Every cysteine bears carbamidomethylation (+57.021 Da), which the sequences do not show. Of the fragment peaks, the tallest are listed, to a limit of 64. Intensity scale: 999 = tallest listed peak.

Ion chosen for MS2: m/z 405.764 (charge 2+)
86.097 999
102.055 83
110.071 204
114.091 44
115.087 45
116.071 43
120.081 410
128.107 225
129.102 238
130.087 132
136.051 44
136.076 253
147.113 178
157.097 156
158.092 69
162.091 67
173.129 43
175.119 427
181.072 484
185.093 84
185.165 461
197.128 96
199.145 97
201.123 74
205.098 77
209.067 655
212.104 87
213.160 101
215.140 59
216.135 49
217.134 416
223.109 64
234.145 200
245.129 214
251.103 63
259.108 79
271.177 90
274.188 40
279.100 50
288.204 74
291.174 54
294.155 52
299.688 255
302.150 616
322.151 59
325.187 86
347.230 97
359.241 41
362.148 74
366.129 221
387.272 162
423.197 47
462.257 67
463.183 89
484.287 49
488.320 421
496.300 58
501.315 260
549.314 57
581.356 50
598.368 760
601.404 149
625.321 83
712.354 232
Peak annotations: y1+ at 175.119, y2+ at 274.188, y3+ at 387.272, y4+ at 501.315, y5+ at 598.368, y5++ at 299.688, b2+ at 213.160, y1-NH3+ at 158.092, y4-NH3+ at 484.287, y5-NH3++ at 291.174, a2+ at 185.165, internal PNL at 325.187, immonium L/I at 86.097
Potential peptides:
- IVPNLVR 98%
Modified residues: none | Elemental formula: C37H67N11O9 | Calculated mass: 809.5123 Da | Explained intensity: 33% | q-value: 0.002 | Order taken from the database: I1-V2

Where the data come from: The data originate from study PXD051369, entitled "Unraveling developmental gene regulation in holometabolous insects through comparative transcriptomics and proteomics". The sample analysed here came from Bombyx mori. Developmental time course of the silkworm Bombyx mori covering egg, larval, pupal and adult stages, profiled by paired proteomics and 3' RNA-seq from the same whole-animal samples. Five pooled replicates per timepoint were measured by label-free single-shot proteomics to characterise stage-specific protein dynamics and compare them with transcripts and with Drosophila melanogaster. Experimental condition: material: whole animal; time: egg, freshly laid (white); stage: egg. Proteolysis was carried out with trypsin. Fragment spectra were generated by HCD and measured on Orbitrap Exploris 480.